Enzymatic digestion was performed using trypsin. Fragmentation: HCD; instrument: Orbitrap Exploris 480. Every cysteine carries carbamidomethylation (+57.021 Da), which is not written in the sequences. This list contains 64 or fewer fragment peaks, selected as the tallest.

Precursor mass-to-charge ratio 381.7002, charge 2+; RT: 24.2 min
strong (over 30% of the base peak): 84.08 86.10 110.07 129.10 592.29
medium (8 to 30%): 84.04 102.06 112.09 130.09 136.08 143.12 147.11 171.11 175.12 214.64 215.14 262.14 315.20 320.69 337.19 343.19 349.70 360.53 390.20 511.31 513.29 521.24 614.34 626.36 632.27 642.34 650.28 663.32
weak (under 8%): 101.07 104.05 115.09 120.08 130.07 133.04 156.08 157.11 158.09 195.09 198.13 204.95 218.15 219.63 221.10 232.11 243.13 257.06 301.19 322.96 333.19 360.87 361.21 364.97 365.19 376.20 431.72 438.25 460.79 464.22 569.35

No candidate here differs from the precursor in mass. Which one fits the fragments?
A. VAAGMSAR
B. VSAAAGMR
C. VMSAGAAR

Option A, VAAGMSAR.

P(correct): 0.99
Peak annotations: {"175.12": "y1+", "333.19": "y3+", "464.22": "y4+", "521.24": "y5+", "592.29": "y6+", "663.32": "y7+", "171.11": "b2+", "157.11": "y1-H2O+", "158.09": "y1-NH3+", "143.12": "a2+", "104.05": "imm M", "112.09": "imm R-NH3"}